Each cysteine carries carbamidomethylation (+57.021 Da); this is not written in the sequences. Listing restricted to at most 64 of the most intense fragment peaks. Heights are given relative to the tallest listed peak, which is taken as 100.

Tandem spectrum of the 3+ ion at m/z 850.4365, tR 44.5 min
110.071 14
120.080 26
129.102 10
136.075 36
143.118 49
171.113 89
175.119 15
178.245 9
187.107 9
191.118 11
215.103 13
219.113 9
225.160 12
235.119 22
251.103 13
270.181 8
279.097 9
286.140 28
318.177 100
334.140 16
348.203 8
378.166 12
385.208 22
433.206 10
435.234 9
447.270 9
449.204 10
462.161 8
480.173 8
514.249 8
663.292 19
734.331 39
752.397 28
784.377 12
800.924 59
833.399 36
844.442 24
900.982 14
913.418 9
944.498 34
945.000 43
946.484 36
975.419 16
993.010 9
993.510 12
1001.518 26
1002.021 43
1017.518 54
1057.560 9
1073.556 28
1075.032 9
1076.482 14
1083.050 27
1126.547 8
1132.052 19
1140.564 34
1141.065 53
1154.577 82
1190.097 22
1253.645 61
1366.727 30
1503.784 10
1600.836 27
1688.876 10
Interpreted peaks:
  175.119 y(1)
  318.177 y(2)
  433.206 y(3)
  663.292 y(5)
  734.331 y(6)
  833.399 y(7)
  946.484 y(8)
  1017.518 y(9)
  1154.577 y(10)
  1253.645 y(11)
  1366.727 y(12)
  1503.784 y(13)
  752.397 y(13)(2+)
  1600.836 y(14)
  800.924 y(14)(2+)
  844.442 y(15)(2+)
  900.982 y(16)(2+)
  944.498 y(17)(2+)
  1001.518 y(18)(2+)
  1083.050 y(19)(2+)
  1140.564 y(20)(2+)
  1190.097 y(21)(2+)
  171.113 b(2)
  270.181 b(3)
  385.208 b(4)
  993.010 y(18)-17(2+)
  1132.052 y(20)-17(2+)
  143.118 a(2)
  187.107 int. VD-28
  215.103 int. VD
  235.119 int. PH
  251.103 int. DY-28
  279.097 int. DY
  286.140 int. AVD
  348.203 int. PHL
  378.166 int. VDY
  435.234 int. LSPH
  447.270 int. PHLV
  449.204 int. AVDY
  480.173 int. DYNS
  110.071 imm H
  136.075 imm Y
  945.000 y(17)(2+)+i
  993.510 y(18)-17(2+)+i
  1002.021 y(18)(2+)+i
  1141.065 y(20)(2+)+i
Sequence: VAVDYNSLSPHLVHALVATEDE(+14.02)R
Match confidence: probable
Modified residues: methylation on E22
Molecular formula: C112H177N31O37
Calculated mass: 2548.2922 Da
Intensity explained: 86%
Bonds covered: 20 of 22
Measured neutral mass: 2548.288 Da
Order not shown by the fragments: V1-A2, T19-E20

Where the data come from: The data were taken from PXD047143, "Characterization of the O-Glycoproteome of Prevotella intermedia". Biological source: Prevotella intermedia ATCC 25611 = DSM 20706. Conditions of this sample: strain: ATCC 25611. The proteins had been digested by trypsin. Acquisition instrument: Orbitrap Fusion Lumos.